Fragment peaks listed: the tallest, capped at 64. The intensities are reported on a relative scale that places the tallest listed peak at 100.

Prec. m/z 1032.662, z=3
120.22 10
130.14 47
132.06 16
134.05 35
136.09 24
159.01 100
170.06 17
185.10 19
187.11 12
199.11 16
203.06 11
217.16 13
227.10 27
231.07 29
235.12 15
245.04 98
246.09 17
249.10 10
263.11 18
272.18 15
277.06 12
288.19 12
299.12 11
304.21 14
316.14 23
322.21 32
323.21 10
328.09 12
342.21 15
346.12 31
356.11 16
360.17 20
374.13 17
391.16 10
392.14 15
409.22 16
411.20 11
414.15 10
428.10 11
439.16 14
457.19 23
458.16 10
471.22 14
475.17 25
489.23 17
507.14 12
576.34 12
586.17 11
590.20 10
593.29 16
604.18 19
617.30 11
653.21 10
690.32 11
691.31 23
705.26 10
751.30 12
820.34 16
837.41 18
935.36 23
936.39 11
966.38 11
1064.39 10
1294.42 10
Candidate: AIHSS[+79.9663]DEDEDDDDEEDFEDDDEWED (confidence 95%)
PTMs: phosphorylation on S5
Elemental formula: C120H159N28O67P
Bond coverage: 13 of 24
Protein: Actin nucleation-promoting factor WASL (Wasl, Q91YD9)
Organism: Mus musculus
Neutral mass: 3094.964 Da
Order not fixed by the main ion series: A1-I2, D13-W23
Fragment matches:
* 120.22 = imm(F)
* 134.05 = y1
* 159.01 = imm(W)
* 185.10 = b2
* 245.04 = y2-H2O
* 263.11 = y2
* 304.21 = b3-H2O
* 322.21 = b3
* 346.12 = b6^2
* 391.16 = b4-H2O
* 409.22 = b4
* 576.34 = b5
* 590.20 = b10^2
* 593.29 = b6-H3PO4
* 691.31 = b6
* 705.26 = b12^2
* 820.34 = b7
* 837.41 = b8-H3PO4
* 935.36 = b8
* 936.39 = b8+i
* 966.38 = b9-H3PO4
* 1064.39 = b9
* 1294.42 = b11

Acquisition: Biological source: Mus musculus. MS used: Orbitrap Fusion Lumos. Fragment m/z values are accurate only to about 0.5.